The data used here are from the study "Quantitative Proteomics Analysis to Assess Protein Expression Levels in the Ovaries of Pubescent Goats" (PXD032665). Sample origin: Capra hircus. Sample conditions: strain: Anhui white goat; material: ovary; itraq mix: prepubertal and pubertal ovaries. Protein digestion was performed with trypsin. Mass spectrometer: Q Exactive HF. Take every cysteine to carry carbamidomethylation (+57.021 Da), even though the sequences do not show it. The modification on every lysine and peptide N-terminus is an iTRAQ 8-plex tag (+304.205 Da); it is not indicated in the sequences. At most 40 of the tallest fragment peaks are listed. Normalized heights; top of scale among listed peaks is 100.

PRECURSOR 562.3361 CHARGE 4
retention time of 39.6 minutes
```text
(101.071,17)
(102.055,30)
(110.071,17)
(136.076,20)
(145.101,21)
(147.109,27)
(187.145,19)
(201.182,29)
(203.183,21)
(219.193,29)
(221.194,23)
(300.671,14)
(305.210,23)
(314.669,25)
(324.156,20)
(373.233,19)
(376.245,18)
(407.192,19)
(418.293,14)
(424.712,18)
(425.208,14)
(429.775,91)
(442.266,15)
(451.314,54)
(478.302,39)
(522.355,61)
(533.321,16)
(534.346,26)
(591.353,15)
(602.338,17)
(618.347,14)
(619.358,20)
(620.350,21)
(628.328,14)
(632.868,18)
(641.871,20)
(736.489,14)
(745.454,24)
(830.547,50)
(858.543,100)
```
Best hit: RNVALPPETEVTLAK (prob. 0.99)
Explained intensity: 56% | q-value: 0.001 | Neutral mass: 2245.315 Da | Termini: one end was not made by the enzyme | Stretches of unproven order: R1-A4, P7-E8, E10-V11, T12-L13
What each peak is: {"imm. E": 102.055, "cleaved tag": 305.210, "int(PPE)": 324.156, "b4^2+": 373.233, "b5^2+": 429.775, "y1": 451.314, "b6^2+": 478.302, "y2": 522.355, "y7^2+": 533.321, "b8^2+": 591.353, "b9-H2O^2+": 632.868, "b9^2+": 641.871, "y4": 736.489, "b4": 745.454, "a5": 830.547, "b5": 858.543}